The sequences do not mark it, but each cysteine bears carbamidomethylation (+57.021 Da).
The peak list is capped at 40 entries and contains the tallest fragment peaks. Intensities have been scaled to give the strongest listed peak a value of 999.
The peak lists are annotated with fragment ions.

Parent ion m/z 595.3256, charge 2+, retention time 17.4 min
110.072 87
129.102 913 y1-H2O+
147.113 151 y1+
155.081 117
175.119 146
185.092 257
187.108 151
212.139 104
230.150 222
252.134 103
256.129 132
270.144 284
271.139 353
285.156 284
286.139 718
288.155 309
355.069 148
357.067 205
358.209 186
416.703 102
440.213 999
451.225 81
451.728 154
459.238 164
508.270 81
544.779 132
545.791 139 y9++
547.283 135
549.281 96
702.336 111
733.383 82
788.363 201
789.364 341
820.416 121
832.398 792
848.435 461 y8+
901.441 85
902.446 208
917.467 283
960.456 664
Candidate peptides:
1. VK(+114.04)SIESEGVK, probability 0.90
PTMs: a diglycine remnant of ubiquitin on K2
Molecular formula: C50H88N14O19
Calculated mass: 1188.6350 Da
Mass error: +1.4 ppm
Intensity explained: 16%
Taxon: Phaffia rhodozyma
Observed mass: 1188.637 Da
Order not fixed by the main ion series: S3-V9
Likely co-fragmented peptide: TKGAPGEGMVSR [z=2] - 175.119 [y1+], 230.150 [b2+], 358.209 [b4+], 549.281 [y5+], 832.398 [y8+], 960.456 [y10+]

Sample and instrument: Biological source: Phaffia rhodozyma. Sample conditions: strain: CBS 6938; material: cells; time: 12 h culture; extract: K-ε-GG ubiquitin remnant peptide enrichment. Digested with trypsin. Instrument used: Q Exactive HF-X. Fragmentation used: HCD.